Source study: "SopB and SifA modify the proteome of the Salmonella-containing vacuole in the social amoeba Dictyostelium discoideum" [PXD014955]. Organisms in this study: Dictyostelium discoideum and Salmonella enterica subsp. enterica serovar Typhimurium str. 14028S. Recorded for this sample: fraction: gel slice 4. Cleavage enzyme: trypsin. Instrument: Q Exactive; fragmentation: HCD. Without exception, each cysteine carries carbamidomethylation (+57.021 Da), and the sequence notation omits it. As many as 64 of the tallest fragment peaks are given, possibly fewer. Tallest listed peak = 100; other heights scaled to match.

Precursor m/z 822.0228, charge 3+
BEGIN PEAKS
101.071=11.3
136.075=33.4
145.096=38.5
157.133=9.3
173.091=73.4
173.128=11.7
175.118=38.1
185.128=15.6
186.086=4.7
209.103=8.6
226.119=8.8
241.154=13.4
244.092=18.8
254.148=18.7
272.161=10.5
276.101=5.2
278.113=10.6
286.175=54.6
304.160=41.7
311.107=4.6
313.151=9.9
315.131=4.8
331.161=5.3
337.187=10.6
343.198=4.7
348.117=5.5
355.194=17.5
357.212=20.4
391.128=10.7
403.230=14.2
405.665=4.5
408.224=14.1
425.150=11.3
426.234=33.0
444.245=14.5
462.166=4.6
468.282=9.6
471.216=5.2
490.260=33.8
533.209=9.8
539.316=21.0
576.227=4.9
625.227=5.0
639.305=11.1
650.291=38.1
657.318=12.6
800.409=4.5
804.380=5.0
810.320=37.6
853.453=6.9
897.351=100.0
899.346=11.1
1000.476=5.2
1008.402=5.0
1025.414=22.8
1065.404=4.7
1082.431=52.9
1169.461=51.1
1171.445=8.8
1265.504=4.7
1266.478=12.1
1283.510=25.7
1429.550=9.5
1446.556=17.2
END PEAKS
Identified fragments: y7 = 897.351 | b2 = 173.091 | b3 = 286.175 | y9 = 1082.431 | y10 = 1169.461 | y2 = 304.160 | a2 = 145.096 | y1 = 175.118 | y5 = 650.291 | y6 = 810.320 | y4 = 490.260 | imm(Y) = 136.075 | b5-18 = 426.234 | y11 = 1283.510 | y8 = 1025.414 | b6-18 = 539.316 | b4 = 357.212 | int(ADG) = 244.092 | int(IAS-18) = 254.148 | y12 = 1446.556 | int(AI) = 185.128 | b5 = 444.245 | y3 = 403.230 | y11-17 = 1266.478 | int(M[Oxidation]YN) = 425.150 | imm(Q) = 101.071 | int(DGAM[Oxidation]) = 391.128 | int(YN) = 278.113 | int(IAS) = 272.161 | y9-17^2 = 533.209 | y12-17 = 1429.550 | int(AI-28) = 157.133 | int(GAM[Oxidation]) = 276.101 | b11-18 = 1000.476 | y10-18^2 = 576.227 | int(ADGA) = 315.131 | int(GQ) = 186.086 | y9-17 = 1065.404 | int(AIAS) = 343.198 | y11-18 = 1265.504 | int(M[Oxidation]Y) = 311.107 | y6^2 = 405.665 | b9 = 800.409
Rank 1: TAIASIADGAM[Oxidation]YNSGQSCCSVER
Confidence: 0.99
Modifications: oxidation on M11; Formula: C97H158N30O39S3; Monoisotopic mass: 2463.0465 Da; Precursor mass error: +0.0 ppm; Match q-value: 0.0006; Source protein: Aldehyde dehydrogenase (DDB_G0276305, Q551V0); Organism: Dictyostelium discoideum; Observed mass: 2463.047 Da